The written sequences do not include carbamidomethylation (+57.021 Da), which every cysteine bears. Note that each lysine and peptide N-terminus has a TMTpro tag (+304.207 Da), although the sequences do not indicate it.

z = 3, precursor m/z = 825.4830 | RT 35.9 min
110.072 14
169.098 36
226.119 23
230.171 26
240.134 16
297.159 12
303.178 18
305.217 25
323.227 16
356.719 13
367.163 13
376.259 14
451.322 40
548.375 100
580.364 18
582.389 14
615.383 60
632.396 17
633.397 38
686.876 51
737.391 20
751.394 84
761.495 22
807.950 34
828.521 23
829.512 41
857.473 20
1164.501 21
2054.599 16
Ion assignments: y1 at 451.322 | y2 at 548.375 | y4 at 761.495 | b8++ at 686.876 | b9++ at 751.394 | b11++ at 857.473 | whole tag at 305.217
Matches: {"KGFGGSDDELVVNPK": 0.90}
Explained intensity: 41% | Backbone bonds with an ion: 5 of 14 | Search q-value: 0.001 | Protein: GATOR1 complex protein DEPDC5 (Depdc5, P61460) | Location: 14-28 | Measured neutral mass: 2473.427 Da | Residues the ladder does not order: K1-D8, L10-V11, V12-N13

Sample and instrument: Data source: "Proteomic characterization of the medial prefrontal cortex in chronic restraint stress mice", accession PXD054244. The sample comes from Mus musculus. Experimental condition: material: medial prefrontal cortex. Digestion was done with trypsin. Which instrument? Orbitrap Fusion Lumos.